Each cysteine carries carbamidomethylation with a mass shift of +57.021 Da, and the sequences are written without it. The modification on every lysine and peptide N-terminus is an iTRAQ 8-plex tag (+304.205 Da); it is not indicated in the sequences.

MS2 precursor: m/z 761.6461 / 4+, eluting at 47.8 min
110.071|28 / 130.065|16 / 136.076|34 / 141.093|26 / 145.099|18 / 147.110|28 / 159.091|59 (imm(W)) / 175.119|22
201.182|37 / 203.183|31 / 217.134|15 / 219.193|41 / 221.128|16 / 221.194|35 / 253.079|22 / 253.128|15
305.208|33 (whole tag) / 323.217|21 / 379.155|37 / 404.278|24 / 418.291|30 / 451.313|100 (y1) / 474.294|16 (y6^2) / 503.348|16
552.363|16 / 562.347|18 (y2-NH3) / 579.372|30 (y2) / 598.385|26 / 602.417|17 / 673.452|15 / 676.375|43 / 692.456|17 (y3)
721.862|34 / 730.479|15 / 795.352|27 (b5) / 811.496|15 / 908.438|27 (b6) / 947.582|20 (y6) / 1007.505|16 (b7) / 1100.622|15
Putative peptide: ASGDCIVSGWGALTEGGSSPSALQK, 90%
Elemental formula: C116[13C]14H211N35[15N]2O44S
Precursor error: +0.4 ppm
Backbone bonds with an ion: 7 of 24
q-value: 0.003
Precursor neutral mass: 3042.555 Da
Specificity: one end was not made by the enzyme
Order taken from the database: A1-C5, S8-S19, P20-A22

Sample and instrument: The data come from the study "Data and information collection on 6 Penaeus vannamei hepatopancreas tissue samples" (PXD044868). Source species: Penaeus vannamei. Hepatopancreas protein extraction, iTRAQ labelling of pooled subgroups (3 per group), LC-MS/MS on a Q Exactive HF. Conditions of this sample: material: hepatopancreas; treatment: white spot syndrome virus infection; time: 12 h post infection. Digestion: trypsin. Instrument | Q Exactive HF.